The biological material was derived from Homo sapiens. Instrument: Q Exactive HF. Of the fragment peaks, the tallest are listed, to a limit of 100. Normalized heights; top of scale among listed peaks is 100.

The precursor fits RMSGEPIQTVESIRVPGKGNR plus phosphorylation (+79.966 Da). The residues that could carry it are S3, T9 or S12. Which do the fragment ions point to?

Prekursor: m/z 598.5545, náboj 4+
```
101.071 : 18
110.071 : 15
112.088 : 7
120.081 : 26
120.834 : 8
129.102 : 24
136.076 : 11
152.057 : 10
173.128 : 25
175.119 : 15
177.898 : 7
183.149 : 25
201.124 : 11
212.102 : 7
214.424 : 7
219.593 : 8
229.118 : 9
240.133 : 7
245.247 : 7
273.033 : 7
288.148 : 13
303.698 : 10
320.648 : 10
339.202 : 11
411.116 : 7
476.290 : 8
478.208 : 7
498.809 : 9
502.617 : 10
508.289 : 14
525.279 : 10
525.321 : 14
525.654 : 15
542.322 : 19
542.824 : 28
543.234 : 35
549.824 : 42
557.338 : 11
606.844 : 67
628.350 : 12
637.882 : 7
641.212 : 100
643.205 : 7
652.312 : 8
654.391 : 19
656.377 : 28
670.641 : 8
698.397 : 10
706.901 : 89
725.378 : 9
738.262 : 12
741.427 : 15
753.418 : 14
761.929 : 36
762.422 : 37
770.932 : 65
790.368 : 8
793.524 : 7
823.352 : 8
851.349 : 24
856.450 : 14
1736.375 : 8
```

The peptide is RMS[+79.9663]GEPIQTVESIRVPGKGNR, with the modification on S3. ion(s): b5 at 641.212, y13^2+ at 706.901 and y14^2+ at 770.932 | fits: S3 | does not fit: T9. Looking at y11^2+ at 606.844, b5 at 641.212 and y13^2+ at 706.901, the match is with S3, not with S12.

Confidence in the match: 99%
Fragment matches: 175.119 (y1) | 628.350 (y6) | 498.809 (y9^2+) | 542.322 (y10^2+) | 606.844 (y11^2+) | 656.377 (y12^2+) | 706.901 (y13^2+) | 770.932 (y14^2+) | 288.148 (b2) | 641.212 (b5) | 738.262 (b6) | 851.349 (b7) | 761.929 (y14-18^2+) | 762.422 (y14-17^2+) | 543.234 (b5-98) | 320.648 (b6-98^2+) | 823.352 (a7) | 173.128 (TV-28 internal) | 201.124 (TV internal) | 229.118 (VE internal) | 339.202 (PIQ internal) | 101.071 (immonium Q) | 112.088 (immonium R-17)